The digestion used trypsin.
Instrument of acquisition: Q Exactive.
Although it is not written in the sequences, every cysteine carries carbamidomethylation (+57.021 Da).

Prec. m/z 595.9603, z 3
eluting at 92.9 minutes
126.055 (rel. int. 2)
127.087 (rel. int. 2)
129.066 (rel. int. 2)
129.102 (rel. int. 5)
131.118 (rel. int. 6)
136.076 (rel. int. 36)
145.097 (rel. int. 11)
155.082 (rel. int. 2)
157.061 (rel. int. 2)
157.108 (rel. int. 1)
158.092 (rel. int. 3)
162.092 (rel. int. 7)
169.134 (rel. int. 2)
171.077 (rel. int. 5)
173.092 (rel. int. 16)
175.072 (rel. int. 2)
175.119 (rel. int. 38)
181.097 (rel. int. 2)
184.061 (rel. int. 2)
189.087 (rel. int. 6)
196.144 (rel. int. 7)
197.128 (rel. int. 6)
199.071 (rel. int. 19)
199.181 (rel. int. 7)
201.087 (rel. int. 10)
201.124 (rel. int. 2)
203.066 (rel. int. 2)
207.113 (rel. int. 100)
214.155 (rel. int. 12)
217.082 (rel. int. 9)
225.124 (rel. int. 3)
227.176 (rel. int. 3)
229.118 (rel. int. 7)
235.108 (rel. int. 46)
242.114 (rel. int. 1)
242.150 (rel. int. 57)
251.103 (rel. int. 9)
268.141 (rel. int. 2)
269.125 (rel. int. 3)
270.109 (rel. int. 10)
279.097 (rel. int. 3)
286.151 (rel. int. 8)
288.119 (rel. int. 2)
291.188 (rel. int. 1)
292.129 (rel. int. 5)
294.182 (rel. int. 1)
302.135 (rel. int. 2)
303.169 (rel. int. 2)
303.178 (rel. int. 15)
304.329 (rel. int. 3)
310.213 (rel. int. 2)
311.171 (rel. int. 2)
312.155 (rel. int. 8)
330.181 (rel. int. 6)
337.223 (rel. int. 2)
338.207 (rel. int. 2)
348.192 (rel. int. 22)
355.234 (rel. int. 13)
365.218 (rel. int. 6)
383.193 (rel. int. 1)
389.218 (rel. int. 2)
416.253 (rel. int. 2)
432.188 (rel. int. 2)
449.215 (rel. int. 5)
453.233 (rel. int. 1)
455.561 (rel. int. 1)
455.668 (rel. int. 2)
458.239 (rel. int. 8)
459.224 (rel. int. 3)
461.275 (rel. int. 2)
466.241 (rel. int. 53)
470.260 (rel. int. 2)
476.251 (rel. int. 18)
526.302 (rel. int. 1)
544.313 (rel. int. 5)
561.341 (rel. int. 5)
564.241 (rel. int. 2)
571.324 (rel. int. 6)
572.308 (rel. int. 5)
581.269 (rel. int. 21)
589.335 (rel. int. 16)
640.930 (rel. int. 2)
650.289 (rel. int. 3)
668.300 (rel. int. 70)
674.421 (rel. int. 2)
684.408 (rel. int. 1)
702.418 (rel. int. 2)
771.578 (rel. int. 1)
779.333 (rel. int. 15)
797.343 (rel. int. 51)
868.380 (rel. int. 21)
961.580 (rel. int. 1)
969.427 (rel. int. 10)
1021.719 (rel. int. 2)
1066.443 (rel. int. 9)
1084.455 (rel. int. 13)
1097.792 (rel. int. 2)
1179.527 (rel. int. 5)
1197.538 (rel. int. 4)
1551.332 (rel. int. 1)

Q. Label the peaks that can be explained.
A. [(175.119, "y1 +R"), (303.178, "y2 +Q"), (466.241, "y3 +Y"), (581.269, "y4 +D"), (668.300, "y5 +S"), (797.343, "y6 +E"), (868.380, "y7 +A"), (969.427, "y8 +T"), (1084.455, "y9 +D"), (1197.538, "y10 +I"), (235.108, "b2 +SF"), (348.192, "b3 +L"), (476.251, "b4 +Q"), (589.335, "b5 +I"), (702.418, "b6 +I"), (157.108, "y1-H2O"), (158.092, "y1-NH3"), (286.151, "y2-NH3"), (449.215, "y3-NH3"), (564.241, "y4-NH3"), (650.289, "y5-H2O"), (779.333, "y6-H2O"), (1066.443, "y9-H2O"), (1179.527, "y10-H2O"), (330.181, "b3-H2O"), (458.239, "b4-H2O"), (459.224, "b4-NH3"), (571.324, "b5-H2O"), (572.308, "b5-NH3"), (684.408, "b6-H2O"), (207.113, "a2"), (561.341, "a5"), (674.421, "a6"), (145.097, "internal TA-CO"), (155.082, "internal TA-H2O"), (173.092, "internal TA"), (175.072, "internal SD-CO"), (189.087, "internal DT-CO"), (199.071, "internal DT-H2O"), (199.181, "internal II-CO"), (201.087, "internal AE"), (201.124, "internal ID-CO"), (203.066, "internal SD"), (214.155, "internal LQ-CO"), (217.082, "internal DT"), (227.176, "internal II"), (229.118, "internal ID"), (242.150, "internal LQ"), (251.103, "internal DY-CO"), (270.109, "internal DTA-H2O"), (279.097, "internal DY"), (288.119, "internal DTA"), (292.129, "internal YQ"), (302.135, "internal TAE"), (355.234, "internal LQI"), (389.218, "internal FLQ"), (470.260, "internal QIID"), (136.076, "Imm-Y")]

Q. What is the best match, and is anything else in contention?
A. SFLQIIDTAESDYQR
Conf.: very strong
Alternative assignments: none close

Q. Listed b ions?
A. b2, b3, b4, b5 and b6.